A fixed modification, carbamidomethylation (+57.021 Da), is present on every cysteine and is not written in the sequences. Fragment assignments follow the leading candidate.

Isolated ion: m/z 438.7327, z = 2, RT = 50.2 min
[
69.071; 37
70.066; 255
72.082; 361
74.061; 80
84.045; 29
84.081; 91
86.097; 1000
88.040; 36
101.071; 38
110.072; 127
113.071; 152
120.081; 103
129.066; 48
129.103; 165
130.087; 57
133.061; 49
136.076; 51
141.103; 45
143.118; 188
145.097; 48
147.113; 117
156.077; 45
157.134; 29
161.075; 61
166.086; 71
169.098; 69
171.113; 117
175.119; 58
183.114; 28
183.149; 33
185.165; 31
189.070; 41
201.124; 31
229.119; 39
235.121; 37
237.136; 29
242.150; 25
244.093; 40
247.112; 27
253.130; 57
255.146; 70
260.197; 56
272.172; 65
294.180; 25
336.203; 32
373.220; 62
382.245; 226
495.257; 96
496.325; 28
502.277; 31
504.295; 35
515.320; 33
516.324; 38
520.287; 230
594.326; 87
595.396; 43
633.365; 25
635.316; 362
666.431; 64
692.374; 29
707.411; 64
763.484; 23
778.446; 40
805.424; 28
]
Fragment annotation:
  175.119 y_1
  272.172 y_2
  373.220 y_3
  520.287 y_4
  635.316 y_5
  805.424 y_7
  129.066 b_2
  242.150 b_3
  255.146 y_2-NH3
  502.277 y_4-H2O
  101.071 a_2
  143.118 internal GI-CO
  171.113 internal GI
  201.124 internal ID-CO
  229.119 internal ID
  70.066 immonium P
  74.061 immonium T
  86.097 immonium L/I
  88.040 immonium D
  120.081 immonium F
Candidate sequences:
1. AGIDFTPR | almost certain, 99%
Modifications: none
Formula: C39H61N11O12
Precursor mass error: +0.8 ppm
Share of listed intensity explained: 50%
Organism: Segatella baroniae
Residues the ladder does not order: none

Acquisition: Sample source (organism): Segatella baroniae B14. Conditions of this sample: strain: B14; material: cells; medium: M2-B. Proteolysis was carried out with trypsin. Instrument: Q Exactive HF; fragmentation: HCD.